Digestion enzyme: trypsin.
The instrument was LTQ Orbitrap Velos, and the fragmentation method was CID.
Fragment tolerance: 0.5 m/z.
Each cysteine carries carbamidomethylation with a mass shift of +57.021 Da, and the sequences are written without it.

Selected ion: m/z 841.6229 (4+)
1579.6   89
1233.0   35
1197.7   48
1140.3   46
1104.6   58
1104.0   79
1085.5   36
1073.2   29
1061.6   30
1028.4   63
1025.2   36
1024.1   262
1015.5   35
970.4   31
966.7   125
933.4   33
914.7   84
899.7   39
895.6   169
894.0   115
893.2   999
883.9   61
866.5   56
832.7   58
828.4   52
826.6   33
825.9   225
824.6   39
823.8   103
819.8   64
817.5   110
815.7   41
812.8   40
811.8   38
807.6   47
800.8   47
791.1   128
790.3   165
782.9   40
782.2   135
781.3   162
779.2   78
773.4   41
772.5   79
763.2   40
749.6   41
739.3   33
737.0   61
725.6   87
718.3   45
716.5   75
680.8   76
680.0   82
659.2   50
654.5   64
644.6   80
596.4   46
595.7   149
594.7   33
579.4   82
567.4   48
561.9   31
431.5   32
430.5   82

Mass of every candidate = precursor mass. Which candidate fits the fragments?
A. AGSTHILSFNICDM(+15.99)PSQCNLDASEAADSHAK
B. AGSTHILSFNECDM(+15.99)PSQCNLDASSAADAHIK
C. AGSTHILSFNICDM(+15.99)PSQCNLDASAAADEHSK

Answer: B
Matched b and y ion counts: 13 for A, 32 for B and 13 for C.

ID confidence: 0.99
Fragment ions: 567.4 is b6 | 579.4 is b11++ | 654.5 is y6 | 725.6 is y7 | 817.5 is y22+++ | 893.2 is y17++ | 895.6 is y24+++ | 899.7 is y9 | 914.7 is b9 | 966.7 is y18++ | 1024.1 is y19++ | 1140.3 is b20++ | 1197.7 is b21++ | 1579.6 is b14